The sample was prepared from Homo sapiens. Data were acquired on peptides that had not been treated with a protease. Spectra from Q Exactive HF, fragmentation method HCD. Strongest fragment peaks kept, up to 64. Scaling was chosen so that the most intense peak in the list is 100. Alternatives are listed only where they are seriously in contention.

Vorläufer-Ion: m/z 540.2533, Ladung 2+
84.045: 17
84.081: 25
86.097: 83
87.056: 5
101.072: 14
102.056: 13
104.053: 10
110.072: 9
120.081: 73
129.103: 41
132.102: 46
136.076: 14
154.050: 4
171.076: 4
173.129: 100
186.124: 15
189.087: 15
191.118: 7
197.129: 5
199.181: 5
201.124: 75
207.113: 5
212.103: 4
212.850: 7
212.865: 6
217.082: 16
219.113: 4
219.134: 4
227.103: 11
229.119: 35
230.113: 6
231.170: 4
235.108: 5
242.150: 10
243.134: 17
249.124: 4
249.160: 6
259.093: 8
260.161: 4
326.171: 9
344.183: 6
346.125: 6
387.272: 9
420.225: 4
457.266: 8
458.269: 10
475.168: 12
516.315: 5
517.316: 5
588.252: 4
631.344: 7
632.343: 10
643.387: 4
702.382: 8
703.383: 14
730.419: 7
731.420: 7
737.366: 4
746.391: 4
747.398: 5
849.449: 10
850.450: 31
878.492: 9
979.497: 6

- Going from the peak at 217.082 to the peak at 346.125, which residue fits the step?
  It works out to 129.043, which fits glutamate (E) (residue mass 129.043).

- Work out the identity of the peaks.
  - 132.102: y1
- 260.161: y2
- 217.082: b2
- 346.125: b3
- 475.168: b4
- 588.252: b5
- 242.150: y2-H2O
- 243.134: y2-NH3
- 344.183: y3-NH3
- 189.087: a2
- 84.045: imm(E-H2O)
- 86.097: imm(L/I)
- 101.072: imm(Q)
- 102.056: imm(E)
- 104.053: imm(M)

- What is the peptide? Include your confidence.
    SEEEIMTQL [confident, 99%]
Likely co-fragmented peptide: VEFADEVRL [z=2] - b2 229.119, y3 387.272, y4 516.315, y5 631.344, y6 702.382, y7 849.449